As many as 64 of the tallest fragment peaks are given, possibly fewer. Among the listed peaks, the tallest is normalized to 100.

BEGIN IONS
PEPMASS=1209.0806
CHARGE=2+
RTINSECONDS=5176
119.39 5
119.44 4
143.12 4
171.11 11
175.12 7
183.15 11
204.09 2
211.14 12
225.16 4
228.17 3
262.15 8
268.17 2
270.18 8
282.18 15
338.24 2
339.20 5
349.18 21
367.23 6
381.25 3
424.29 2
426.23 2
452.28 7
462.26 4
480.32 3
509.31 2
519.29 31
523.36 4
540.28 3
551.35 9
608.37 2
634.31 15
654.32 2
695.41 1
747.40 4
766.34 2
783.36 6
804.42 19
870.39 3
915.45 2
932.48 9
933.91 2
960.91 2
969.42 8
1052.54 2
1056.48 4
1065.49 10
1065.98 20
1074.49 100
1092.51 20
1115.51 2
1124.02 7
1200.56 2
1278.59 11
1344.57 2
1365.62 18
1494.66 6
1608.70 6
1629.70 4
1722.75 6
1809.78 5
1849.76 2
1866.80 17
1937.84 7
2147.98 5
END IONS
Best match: GLVPLAGSNNESWC[Carbamidomethyl]QGLDGLSSR
Chance of being right: 0.99
PTMs: carbamidomethylation on C14
Theoretical neutral mass: 2416.1441 Da
Error: +1.0 ppm
From protein: Fructose-bisphosphate aldolase (AXG93_4542s1060, A0A176W271)
Fragment matches: 143.12 is a2, 171.11 is b2, 175.12 is y1, 183.15 is internal-PL-28, 211.14 is internal-PL, 262.15 is y2, 270.18 is b3, 282.18 is internal-PLA, 339.20 is internal-PLAG, 349.18 is y3, 367.23 is b4, 381.25 is internal-VPLA, 426.23 is internal-PLAGS, 462.26 is y4, 480.32 is b5, 519.29 is y5, 523.36 is a6, 540.28 is internal-PLAGSN, 551.35 is b6, 608.37 is b7, 634.31 is y6, 695.41 is b8, 747.40 is y7, 804.42 is y8, 915.45 is y9-17, 932.48 is y9, 933.91 is y17^2+, 960.91 is y18-17^2+, 969.42 is y18^2+, 1052.54 is b11, 1065.49 is y20-18^2+, 1065.98 is y20-17^2+, 1074.49 is y20^2+, 1092.51 is y10, 1115.51 is y21-17^2+, 1124.02 is y21^2+, 1200.56 is precursor-17^2+, 1278.59 is y11, 1365.62 is y12, 1494.66 is y13, 1608.70 is y14, 1722.75 is y15, 1809.78 is y16, 1849.76 is y17-17, 1866.80 is y17, 1937.84 is y18, 2147.98 is y20

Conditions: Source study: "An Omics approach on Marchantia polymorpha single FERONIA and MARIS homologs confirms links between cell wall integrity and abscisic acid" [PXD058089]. Material from Marchantia polymorpha was analysed. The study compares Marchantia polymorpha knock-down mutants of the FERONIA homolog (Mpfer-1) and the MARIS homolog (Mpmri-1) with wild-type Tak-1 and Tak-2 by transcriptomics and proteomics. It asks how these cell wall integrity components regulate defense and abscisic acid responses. Thalli with rhizoids ground, urea/DTT extraction, chloroform-methanol precipitation, trypsin digest; pooled library SCX StageTip fractionation; EASY-nLC 1200 C18 nanoLC, Q Exactive Plus, data-dependent Top15 HCD. Experimental condition: run type: fraction series; material: thallus with rhizoids; pooled conditions: Tak-1, Tak-2, Mpfer-1, Mpmri-1; extract: strong cation exchange fractionation; fraction: SCX fraction 7. Enzyme used for proteolysis: trypsin. Instrument = Q Exactive Plus; fragmentation = HCD.